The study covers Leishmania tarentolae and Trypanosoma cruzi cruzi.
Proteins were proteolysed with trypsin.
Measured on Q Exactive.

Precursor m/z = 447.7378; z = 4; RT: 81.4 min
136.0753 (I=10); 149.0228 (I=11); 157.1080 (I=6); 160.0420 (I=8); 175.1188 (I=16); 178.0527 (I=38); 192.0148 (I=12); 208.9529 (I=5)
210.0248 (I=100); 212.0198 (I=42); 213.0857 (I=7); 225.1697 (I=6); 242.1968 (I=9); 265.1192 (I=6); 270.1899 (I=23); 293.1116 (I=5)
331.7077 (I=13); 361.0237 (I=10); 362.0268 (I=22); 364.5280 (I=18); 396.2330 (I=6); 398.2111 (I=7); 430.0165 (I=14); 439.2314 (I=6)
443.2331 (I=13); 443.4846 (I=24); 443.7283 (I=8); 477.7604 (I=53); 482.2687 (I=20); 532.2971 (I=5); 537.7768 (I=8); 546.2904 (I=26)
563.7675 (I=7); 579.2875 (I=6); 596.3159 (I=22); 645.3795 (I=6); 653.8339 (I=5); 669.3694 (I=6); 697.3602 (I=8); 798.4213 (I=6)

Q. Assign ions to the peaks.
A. y7²⁺ at 477.7604 | y8²⁺ at 546.2904 | p-NH3⁴⁺ at 443.4846 | b2 at 270.1899 | b5 at 596.3159 | b4 at 482.2687 | y8³⁺ at 364.5280 | y1 at 175.1188 | y5²⁺ at 331.7077 | p-H2O⁴⁺ at 443.2331 | imm(Y) at 136.0753 | a2 at 242.1968 | y8-NH3²⁺ at 537.7768 | b6 at 697.3602 | y9³⁺ at 398.2111 | int PN(deam) at 213.0857 | b9²⁺ at 563.7675 | a6 at 669.3694 | y5-NH3 at 645.3795 | int YE-CO at 265.1192 | b5-NH3 at 579.2875 | y1-H2O at 157.1080 | y6²⁺ at 396.2330 | y10²⁺ at 653.8339 | y4-NH3 at 532.2971 | int YE at 293.1116

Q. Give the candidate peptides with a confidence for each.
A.
1. RLPN(deam)NTHYELFARR (0.95)

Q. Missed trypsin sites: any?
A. The peptide has 2, after R1 and R13.

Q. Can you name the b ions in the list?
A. b2, b4, b5, b6 and b9.

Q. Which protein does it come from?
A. Uncharacterized protein (LtaPh_2701800, A0A640KK98, Leishmania tarentolae), residues 90 to 103 (other genes whose proteins hold it: 2).

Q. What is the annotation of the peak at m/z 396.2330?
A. m/z 396.2330 is y6²⁺: the last 6 residues (ELFARR), charge 2+.